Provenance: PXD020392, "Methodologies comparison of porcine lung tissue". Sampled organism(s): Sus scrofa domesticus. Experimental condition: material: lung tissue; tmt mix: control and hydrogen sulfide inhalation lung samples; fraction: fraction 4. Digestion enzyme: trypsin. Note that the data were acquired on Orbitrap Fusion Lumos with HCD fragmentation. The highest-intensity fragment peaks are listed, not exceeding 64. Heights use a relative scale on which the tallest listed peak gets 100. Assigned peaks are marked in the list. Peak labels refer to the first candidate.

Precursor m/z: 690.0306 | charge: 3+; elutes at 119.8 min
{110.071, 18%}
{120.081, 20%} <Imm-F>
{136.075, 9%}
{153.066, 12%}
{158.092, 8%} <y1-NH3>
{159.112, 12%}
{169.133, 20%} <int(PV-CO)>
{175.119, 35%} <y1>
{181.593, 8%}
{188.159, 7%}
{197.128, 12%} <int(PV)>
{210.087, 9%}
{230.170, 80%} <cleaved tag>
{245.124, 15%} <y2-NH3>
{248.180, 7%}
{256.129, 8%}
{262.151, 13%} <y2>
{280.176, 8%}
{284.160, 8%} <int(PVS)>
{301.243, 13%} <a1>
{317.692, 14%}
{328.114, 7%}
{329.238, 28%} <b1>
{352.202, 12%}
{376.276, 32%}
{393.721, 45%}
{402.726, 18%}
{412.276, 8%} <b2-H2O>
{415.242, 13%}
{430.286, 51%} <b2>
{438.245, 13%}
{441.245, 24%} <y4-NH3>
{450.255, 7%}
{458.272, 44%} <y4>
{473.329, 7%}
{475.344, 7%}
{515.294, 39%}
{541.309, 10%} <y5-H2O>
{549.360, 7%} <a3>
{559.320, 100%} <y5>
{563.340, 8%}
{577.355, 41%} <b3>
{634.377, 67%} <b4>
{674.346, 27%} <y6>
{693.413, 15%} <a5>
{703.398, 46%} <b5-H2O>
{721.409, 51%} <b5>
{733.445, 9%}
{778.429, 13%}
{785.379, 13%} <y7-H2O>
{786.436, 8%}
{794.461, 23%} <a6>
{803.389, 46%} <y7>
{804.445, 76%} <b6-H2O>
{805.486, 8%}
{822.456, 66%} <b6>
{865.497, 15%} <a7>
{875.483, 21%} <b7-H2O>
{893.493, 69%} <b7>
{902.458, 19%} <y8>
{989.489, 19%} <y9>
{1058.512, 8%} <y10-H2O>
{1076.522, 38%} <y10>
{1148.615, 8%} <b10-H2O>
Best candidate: [+229.1629]-VTFGSTAVSSVEDTPVSR [99%]
PTMs: a TMT 6/10/11-plex tag on the N-terminus
Calculated mass: 2067.0687 Da
Precursor mass error: +0.6 ppm
Intensity explained: 76%
Backbone bonds with an ion: 16 of 17
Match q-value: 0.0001
Order taken from the database: P15-V16